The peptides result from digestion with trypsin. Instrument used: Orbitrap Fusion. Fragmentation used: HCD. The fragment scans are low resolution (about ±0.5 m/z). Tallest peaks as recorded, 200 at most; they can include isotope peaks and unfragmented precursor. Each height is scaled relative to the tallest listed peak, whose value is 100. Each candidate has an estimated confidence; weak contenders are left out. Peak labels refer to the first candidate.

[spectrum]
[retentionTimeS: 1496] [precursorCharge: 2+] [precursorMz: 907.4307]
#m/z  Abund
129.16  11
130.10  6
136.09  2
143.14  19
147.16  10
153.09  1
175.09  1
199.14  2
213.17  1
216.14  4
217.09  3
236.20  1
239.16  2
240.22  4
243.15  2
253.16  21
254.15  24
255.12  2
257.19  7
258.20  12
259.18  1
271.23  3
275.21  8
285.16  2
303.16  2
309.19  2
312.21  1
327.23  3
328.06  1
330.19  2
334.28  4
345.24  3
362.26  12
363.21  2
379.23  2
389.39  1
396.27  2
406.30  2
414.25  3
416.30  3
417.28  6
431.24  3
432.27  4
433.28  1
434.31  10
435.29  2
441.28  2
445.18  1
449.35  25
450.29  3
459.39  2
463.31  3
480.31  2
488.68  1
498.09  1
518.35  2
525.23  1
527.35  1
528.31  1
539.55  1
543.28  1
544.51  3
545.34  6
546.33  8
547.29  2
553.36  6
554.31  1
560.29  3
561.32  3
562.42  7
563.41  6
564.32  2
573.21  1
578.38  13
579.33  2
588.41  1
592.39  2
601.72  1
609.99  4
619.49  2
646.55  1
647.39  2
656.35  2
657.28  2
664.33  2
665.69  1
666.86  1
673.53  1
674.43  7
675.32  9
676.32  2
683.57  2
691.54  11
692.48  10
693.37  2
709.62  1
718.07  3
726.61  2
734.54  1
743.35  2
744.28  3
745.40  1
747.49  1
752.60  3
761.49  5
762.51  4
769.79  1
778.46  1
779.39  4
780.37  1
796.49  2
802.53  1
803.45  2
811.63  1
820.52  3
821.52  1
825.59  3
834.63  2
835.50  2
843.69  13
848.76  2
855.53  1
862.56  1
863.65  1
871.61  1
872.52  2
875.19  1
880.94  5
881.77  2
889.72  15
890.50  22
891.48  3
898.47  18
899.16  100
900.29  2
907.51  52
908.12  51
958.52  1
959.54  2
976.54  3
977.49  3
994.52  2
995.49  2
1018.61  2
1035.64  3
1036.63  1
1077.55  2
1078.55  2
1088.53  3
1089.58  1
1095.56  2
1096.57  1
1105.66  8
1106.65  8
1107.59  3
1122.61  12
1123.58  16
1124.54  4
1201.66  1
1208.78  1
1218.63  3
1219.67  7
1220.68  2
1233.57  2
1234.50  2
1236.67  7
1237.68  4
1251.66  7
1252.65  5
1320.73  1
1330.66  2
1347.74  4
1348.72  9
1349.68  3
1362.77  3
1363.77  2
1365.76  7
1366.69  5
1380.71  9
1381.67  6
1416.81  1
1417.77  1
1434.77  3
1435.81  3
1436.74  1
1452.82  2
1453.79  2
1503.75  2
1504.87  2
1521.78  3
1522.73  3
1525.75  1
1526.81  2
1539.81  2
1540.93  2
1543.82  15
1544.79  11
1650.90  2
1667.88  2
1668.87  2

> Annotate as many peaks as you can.
147.16: y1 | 275.21: y2 | 362.26: y3 | 449.35: y4 | 578.38: y5 | 691.54: y6 | 820.52: y7 | 1035.64: y9 | 518.35: y9++ | 1122.61: y10 | 1251.66: y11 | 1380.71: y12 | 1543.82: y13 | 843.69: y14++ | 271.23: b2 | 434.31: b3 | 563.41: b4 | 779.39: b6 | 1123.58: b9 | 1236.67: b10 | 1365.76: b11 | 1452.82: b12 | 129.16: y1-H2O | 257.19: y2-H2O | 258.20: y2-NH3 | 345.24: y3-NH3 | 431.24: y4-H2O | 432.27: y4-NH3 | 560.29: y5-H2O | 803.45: y7-NH3 | 1018.61: y9-NH3 | 1362.77: y12-H2O | 1526.81: y13-NH3 | 253.16: b2-H2O | 254.15: b2-NH3 | 416.30: b3-H2O | 417.28: b3-NH3 | 545.34: b4-H2O | 546.33: b4-NH3 | 675.32: b5-NH3 | 761.49: b6-H2O | 976.54: b8-H2O | 977.49: b8-NH3 | 1106.65: b9-NH3 | 1218.63: b10-H2O | 1219.67: b10-NH3 | 1347.74: b11-H2O | 1348.72: b11-NH3 | 1434.77: b12-H2O | 1521.78: b13-H2O | 1095.56: a9 | 890.50: b7-NH3 or y8-NH3 | 1105.66: b9-H2O or y10-NH3 | 898.47: precursor-H2O++ | 363.21: y3 M+1 | 433.28: y4-NH3 M+1 | 435.29: b3 M+1 | 450.29: y4 M+1 | 547.29: b4-NH3 M+1 | 564.32: b4 M+1 | 579.33: y5 M+1 | 676.32: b5-NH3 M+1 | 780.37: b6 M+1 | 821.52: y7 M+1 | 1036.63: y9 M+1 | 1107.59: b9-NH3 M+1 | 1124.54: b9 M+1 | 1220.68: b10-NH3 M+1 | 1237.68: b10 M+1 | 1252.65: y11 M+1 | 1349.68: b11-NH3 M+1 | 1363.77: y12-H2O M+1 | 1366.69: b11 M+1 | 1381.67: y12 M+1 | 1453.79: b12 M+1 | 1544.79: y13 M+1

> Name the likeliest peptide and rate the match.
* QK[+14.0157]YEESQSELESSQK, fairly confident, 85%

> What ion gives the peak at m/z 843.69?
The ion y14++ gives the peak at m/z 843.69; it corresponds to the last 14 residues (KYEESQSELESSQK), charge 2+.

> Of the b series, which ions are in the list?
b2, b3, b4, b6, b9, b10, b11 and b12.